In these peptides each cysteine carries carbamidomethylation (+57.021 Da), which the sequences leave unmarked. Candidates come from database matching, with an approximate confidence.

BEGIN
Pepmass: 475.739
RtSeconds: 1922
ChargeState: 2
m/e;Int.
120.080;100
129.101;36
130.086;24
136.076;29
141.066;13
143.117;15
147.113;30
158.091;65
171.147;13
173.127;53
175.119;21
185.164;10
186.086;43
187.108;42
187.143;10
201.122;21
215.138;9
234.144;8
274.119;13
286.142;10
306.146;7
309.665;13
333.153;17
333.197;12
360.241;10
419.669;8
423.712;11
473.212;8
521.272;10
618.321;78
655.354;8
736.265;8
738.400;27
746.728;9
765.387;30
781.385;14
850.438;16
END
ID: NAFPSTWK (confidence 99%)
Mods: none; Chemical formula: C45H63N11O12; Explained intensity: 54%; Cleavages seen: 5 of 7; From protein: CED-5 (ced-5, G5EEN3); Location: 986-993; Organism: Caenorhabditis elegans; Order not fixed by the main ion series: N1-A2, S5-T6
Peak assignments:
120.080 imm F
618.321 y_5
158.091 a_2
186.086 b_2
129.101 y_1-H2O
765.387 y_6
147.113 y_1
130.086 y_1-NH3
333.153 b_3
309.665 y_5 2+
333.197 y_2
521.272 y_4

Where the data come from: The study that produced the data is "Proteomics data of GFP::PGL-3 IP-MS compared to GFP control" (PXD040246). The biological source of the sample is Caenorhabditis elegans. The digest was prepared with trypsin. Setup: Orbitrap Exploris 480, HCD.